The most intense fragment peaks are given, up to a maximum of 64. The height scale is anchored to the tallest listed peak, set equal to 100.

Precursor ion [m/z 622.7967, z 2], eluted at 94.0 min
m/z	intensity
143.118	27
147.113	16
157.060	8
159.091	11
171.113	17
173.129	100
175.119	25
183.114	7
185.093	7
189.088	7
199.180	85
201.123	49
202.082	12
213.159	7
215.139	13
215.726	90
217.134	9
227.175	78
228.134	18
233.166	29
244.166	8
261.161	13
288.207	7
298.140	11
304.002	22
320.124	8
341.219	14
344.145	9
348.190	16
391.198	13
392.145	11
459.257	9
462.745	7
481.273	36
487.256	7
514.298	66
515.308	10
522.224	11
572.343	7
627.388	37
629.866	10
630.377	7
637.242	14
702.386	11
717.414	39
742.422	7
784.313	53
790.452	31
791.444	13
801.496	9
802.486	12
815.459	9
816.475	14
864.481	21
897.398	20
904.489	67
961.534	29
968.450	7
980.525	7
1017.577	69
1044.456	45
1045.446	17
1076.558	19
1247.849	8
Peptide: SIFIFDEMDK
Assignment confidence: 0.95
Monoisotopic mass: 1243.5795 Da | Error: -0.5 ppm | Intensity explained: 23% | Bonds covered: 6 of 9 | Measured neutral mass: 1243.579 Da
Fragment matches: 147.113 y(1) | 173.129 a(2) | 183.114 b(2)-H2O | 201.123 b(2) | 348.190 b(3) | 392.145 internal FDE | 522.224 y(4) | 637.242 y(5) | 784.313 y(6) | 897.398 y(7) | 1044.456 y(8)

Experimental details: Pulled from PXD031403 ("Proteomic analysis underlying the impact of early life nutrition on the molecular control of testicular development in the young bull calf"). Species sampled: Bos taurus. Sample conditions: material: testes parenchyma. Proteolysis was carried out with trypsin. Instrument = Q Exactive; fragmentation = HCD.